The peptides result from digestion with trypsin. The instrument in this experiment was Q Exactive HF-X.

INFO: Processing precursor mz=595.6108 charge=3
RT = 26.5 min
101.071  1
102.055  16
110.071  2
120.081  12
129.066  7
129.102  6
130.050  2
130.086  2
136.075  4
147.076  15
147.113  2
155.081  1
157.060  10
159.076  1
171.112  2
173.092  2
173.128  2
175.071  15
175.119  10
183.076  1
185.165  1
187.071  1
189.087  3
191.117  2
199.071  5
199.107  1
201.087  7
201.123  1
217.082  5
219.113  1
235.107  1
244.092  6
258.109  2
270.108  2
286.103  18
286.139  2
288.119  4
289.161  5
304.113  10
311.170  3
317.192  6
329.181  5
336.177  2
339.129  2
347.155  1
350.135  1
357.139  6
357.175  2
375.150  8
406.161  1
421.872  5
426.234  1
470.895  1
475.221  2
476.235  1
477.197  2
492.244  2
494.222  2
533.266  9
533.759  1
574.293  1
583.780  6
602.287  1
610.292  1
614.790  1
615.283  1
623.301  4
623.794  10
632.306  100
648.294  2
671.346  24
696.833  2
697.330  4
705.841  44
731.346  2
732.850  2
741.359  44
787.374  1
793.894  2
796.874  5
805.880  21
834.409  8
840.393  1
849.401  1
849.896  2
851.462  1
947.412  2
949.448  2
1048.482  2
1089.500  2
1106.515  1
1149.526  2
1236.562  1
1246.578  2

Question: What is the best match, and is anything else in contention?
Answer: SSEAFPTNFRDSEAAR (confidence 99%)

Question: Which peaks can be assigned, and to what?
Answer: 102.055: immonium E | 120.081: immonium F | 147.076: a2 | 157.060: b2-H2O | 171.112: int. PT-CO | 173.092: int. EA-CO | 175.071: b2 | 175.119: y1 | 183.076: int. EA-H2O | 189.087: int. SE-CO | 191.117: int. AF-CO | 199.071: int. SE-H2O | 199.107: int. PT | 201.087: int. EA | 217.082: int. SE | 219.113: int. AF | 270.108: int. SEA-H2O | 286.103: b3-H2O | 288.119: int. SEA | 304.113: b3 | 317.192: y3 | 347.155: a4 | 357.139: b4-H2O | 375.150: b4 | 476.235: y8^2 | 533.266: y5 | 583.780: y10^2 | 623.301: y11-H2O^2 | 623.794: y11-NH3^2 | 632.306: y11^2 | 648.294: y6 | 696.833: y12-H2O^2 | 697.330: y12-NH3^2 | 705.841: y12^2 | 731.346: int. PTNFRD | 732.850: y13-NH3^2 | 741.359: y13^2 | 787.374: y7-NH3 | 796.874: y14-H2O^2 | 805.880: y14^2 | 840.393: y15-H2O^2 | 849.401: y15^2 | 849.896: y15^2 13C | 1048.482: y9-NH3 | 1149.526: y10-NH3 | 1246.578: y11-NH3

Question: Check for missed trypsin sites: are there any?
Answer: 1, located after R10.

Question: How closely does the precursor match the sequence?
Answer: Calc. m/z 595.6115, error -1.1 ppm.

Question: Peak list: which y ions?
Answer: y1, y3, y5, y6, y8, y10, y11, y12, y13, y14 and y15.